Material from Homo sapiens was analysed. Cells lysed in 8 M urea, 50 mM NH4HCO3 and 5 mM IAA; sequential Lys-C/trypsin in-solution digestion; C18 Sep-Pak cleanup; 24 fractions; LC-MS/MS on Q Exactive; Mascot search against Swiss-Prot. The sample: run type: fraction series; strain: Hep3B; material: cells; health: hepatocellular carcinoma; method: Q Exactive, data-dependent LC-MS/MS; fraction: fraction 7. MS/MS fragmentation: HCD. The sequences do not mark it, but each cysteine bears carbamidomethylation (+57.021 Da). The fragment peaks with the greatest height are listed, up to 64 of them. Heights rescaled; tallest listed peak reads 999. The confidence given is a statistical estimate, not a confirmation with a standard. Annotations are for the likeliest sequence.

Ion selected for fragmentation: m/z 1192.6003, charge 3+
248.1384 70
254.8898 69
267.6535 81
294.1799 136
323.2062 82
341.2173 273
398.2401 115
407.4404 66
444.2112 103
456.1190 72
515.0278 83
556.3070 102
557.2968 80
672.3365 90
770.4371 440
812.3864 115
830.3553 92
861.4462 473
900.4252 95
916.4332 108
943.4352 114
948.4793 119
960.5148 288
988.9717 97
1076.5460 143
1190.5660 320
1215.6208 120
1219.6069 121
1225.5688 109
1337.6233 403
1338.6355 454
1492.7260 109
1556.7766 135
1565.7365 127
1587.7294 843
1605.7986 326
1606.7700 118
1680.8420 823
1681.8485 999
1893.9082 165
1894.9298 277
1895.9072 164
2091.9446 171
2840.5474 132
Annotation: 323.2062 (y3-H2O), 341.2173 (y3), 398.2401 (y4), 444.2112 (SQLD internal), 556.3070 (y6), 861.4462 (y9), 960.5148 (y10), 1190.5660 (y12), 1337.6233 (y13), 1338.6355 (y13 iso1), 1565.7365 (y15), 1893.9082 (y18)
Call: (ac)-QVIEQETPVSAKSSRSQLDLFDDVGTFASGPPK (90%)
Modifications: acetylation on the N-terminus | Matched intensity: 31% | Bonds covered: 9 of 32 | Taxon: Homo sapiens | Neutral mass: 3574.779 Da